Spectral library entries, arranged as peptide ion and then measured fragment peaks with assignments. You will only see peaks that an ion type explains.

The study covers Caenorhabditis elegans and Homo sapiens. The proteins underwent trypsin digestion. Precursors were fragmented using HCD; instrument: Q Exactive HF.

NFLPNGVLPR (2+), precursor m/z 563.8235
86.0971(1000) "Imm-L/I"|87.0558(36) "a1"|120.0811(482) "Imm-F"|175.1191(100) "y1"|
183.1487(60) "LP-CO internal"|185.1649(130) "VL-CO internal"|211.1439(58) "LP internal"|212.1035(75) "PN internal"|
213.1597(35) "VL internal"|234.1238(458) "a2"|262.1180(227) "b2"|269.1233(39) "PNG internal"|
272.1714(65) "y2"|357.1908(57) "b3-H2O"|358.1765(38) "b3-NH3"|368.1942(50) "PNGV internal"|
375.2020(169) "b3"|376.7235(91) "y7++"|385.2546(49) "y3"|481.2789(38) "PNGVL internal"|
541.3466(76) "y5"|655.3881(64) "y6"|752.4423(612) "y7"
Estimated confidence: 0.99

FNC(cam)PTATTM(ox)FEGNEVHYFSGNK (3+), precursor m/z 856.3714
181.0975(140) "PT-H2O internal"|199.1079(133) "PT internal"|234.1238(144) "a2"|245.0938(261) "b2-NH3"|
249.0908(77) "TM(ox) internal"|252.1343(168) "PTA-H2O internal"|261.1556(97) "y2"|262.1186(1000) "b2"|
270.1447(119) "PTA internal"|275.0809(92) "NC(cam) internal"|318.1787(156) "y3"|359.1380(133) "C(cam)PT internal"|
371.1930(114) "PTAT internal"|394.1548(166) "a3"|405.1224(107) "b3-NH3"|405.2095(297) "y4"|
422.1495(466) "b3"|476.2438(123) "y8++"|552.2819(295) "y5"|715.3434(412) "y6"|
764.3434(98) "y13++"|805.8622(75) "y14-CH4SO++"|837.8652(80) "y14++"|838.3730(101) "y14++ iso1"|
852.3981(421) "y7"|888.3884(79) "y15++"|951.4669(136) "y8"|974.4326(74) "y17++"|
1041.4795(146) "y19-CH4SO++"|1073.4884(161) "y19++"|1194.5540(84) "y10"|1251.5769(322) "y11"|
1380.6182(217) "y12"|1527.6901(214) "y13"
Estimated confidence: 0.99